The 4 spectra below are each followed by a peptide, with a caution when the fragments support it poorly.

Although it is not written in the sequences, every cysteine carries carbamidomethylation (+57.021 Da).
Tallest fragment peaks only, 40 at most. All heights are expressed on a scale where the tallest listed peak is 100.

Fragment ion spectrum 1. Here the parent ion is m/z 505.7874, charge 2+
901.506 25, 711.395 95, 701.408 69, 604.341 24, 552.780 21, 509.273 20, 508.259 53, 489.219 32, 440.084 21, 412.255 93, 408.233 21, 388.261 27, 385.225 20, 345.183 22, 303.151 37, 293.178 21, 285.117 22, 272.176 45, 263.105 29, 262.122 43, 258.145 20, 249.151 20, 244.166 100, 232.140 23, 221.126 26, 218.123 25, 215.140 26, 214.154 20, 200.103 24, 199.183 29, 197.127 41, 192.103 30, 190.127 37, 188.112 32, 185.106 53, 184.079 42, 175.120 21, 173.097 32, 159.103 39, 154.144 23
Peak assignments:
* 244.166 = y(2)
* 412.255 = y(4)
* 711.395 = y(7)
* 272.176 = a(2)
Call: IWAEVPAPK
Confidence: 90%
Intensity explained: 24%

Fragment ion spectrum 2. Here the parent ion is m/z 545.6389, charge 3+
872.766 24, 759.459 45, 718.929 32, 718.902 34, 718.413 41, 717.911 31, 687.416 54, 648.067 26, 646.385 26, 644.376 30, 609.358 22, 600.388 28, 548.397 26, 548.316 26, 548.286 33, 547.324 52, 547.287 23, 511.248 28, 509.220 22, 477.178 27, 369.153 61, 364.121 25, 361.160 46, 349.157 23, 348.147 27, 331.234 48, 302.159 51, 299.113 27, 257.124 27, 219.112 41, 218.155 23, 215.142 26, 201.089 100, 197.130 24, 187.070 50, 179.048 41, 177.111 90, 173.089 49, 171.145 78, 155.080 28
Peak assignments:
* 331.234 = y(3)
* 646.385 = y(6)
* 759.459 = y(7)
* 644.376 = y(12)^2
* 717.911 = y(13)^2
* 201.089 = b(2)
* 173.089 = a(2)
* 718.413 = y(13)^2 M+1
Call: AEFAEISKLVTDLAK
Confidence: 90%
Intensity explained: 24%

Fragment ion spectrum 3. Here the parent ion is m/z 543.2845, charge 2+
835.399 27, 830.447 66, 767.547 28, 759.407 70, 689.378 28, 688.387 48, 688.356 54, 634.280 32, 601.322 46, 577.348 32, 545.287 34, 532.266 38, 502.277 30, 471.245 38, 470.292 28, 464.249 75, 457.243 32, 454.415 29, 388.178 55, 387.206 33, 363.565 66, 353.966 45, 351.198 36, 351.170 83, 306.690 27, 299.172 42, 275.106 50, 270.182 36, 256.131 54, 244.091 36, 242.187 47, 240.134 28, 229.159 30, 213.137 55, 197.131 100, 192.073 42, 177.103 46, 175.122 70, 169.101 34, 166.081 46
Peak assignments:
* 175.122 = y(1)
* 387.206 = y(3)
* 601.322 = y(5)
* 688.356 = y(6)
* 759.407 = y(7)
* 830.447 = y(8)
* 464.249 = y(9)^2
* 256.131 = b(3)
* 240.134 = PAA internal
Call: TGPAASTLPDR
Confidence: 99%
Intensity explained: 28%

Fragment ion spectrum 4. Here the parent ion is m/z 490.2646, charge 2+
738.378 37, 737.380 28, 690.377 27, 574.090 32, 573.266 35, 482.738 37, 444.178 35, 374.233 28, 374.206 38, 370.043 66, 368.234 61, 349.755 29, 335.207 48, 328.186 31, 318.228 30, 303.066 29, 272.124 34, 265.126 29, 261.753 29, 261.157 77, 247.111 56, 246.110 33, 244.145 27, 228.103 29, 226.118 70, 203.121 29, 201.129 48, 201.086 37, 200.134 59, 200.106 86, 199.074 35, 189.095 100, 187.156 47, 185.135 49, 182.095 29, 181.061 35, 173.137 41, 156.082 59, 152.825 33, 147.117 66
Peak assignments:
* 261.157 = y(2)
Call: TLNVGAYNK
Confidence: 60%

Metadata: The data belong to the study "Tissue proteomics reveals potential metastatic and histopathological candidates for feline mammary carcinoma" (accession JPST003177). The study profiles the tissue proteome of feline mammary carcinoma to find candidate markers of metastasis and of histological grade and type. Tumour tissues from cats with metastatic and non-metastatic carcinoma, of various grades and types, were analysed by shotgun LC-MS/MS, with control tissues for comparison. Most samples were injected several times. The peptides result from digestion with trypsin.